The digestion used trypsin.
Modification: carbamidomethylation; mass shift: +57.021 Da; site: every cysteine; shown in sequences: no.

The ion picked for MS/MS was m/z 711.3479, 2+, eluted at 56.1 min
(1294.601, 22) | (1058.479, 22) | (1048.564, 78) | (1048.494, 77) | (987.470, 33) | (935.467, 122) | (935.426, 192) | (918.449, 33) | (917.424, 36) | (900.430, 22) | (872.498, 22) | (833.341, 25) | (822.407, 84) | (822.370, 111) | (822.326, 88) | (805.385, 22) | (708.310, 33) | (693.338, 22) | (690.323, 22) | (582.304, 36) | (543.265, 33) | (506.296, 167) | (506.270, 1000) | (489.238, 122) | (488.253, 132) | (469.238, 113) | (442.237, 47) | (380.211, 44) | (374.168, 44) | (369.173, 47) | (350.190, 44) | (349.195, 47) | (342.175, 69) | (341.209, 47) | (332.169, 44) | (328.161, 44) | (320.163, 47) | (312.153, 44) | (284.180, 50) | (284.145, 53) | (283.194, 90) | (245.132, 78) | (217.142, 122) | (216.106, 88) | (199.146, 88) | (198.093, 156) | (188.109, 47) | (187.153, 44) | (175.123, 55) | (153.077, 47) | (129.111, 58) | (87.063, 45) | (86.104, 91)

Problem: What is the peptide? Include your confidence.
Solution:
1. GTNTLINSDPFSR | 99%

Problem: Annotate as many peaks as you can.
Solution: y1 (175.123); y4 (506.270); y6 (708.310); y7 (822.370); y8 (935.467); y9 (1048.564); b4 (374.168); y4-H2O (488.253); y4-NH3 (489.238); y6-H2O (690.323); y8-H2O (917.424); y8-NH3 (918.449); b5-H2O (469.238); b6-H2O (582.304); a3 (245.132); immonium R (129.111)

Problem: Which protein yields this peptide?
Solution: Autotransporter domain-containing protein (BCM300_00631, A0A238GV03, Helicobacter pylori), residues 1162 to 1174 (not unique: other genes encoding it, 35).